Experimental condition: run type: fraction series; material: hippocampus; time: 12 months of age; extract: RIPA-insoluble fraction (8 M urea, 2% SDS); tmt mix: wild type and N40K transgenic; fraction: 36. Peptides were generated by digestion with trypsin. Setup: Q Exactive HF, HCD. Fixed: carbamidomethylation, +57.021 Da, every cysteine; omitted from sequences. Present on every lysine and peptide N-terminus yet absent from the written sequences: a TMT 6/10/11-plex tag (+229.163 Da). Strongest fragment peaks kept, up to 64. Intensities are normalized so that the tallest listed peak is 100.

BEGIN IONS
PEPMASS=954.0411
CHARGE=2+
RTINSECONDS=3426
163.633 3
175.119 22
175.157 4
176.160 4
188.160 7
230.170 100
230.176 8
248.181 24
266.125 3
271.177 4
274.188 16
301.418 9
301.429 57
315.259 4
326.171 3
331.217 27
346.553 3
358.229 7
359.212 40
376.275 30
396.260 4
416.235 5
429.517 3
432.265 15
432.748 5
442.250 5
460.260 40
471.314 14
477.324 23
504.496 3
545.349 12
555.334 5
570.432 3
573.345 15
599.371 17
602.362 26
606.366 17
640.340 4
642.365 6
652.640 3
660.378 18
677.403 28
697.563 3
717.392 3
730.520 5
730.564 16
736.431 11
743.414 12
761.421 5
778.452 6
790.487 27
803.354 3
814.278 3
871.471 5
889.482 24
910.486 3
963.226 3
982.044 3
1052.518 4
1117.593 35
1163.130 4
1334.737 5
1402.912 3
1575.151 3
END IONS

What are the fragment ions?
376.275,y_1 +K
477.324,y_2 +T
606.366,y_3 +E
677.403,y_4 +A
790.487,y_5 +L
1334.737,y_10
359.212,b_1 +E
460.260,b_2 +T
573.345,b_3 +L
660.378,b_4 +S
761.421,b_5 +T
889.482,b_6 +Q
1117.593,b_8 +LD
442.250,b_2-18
555.334,b_3-18
642.365,b_4-18
743.414,b_5-18
871.471,b_6-18
331.217,a_1
432.265,a_2
545.349,a_3
230.170,tag ion

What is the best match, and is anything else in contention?
- ETLSTQLDLAETK - 0.99

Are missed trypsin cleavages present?
No, none.

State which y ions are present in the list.
y1, y2, y3, y4, y5 and y10.

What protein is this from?
Rho-associated protein kinase 1 (Rock1, P70335), residues 886 to 898.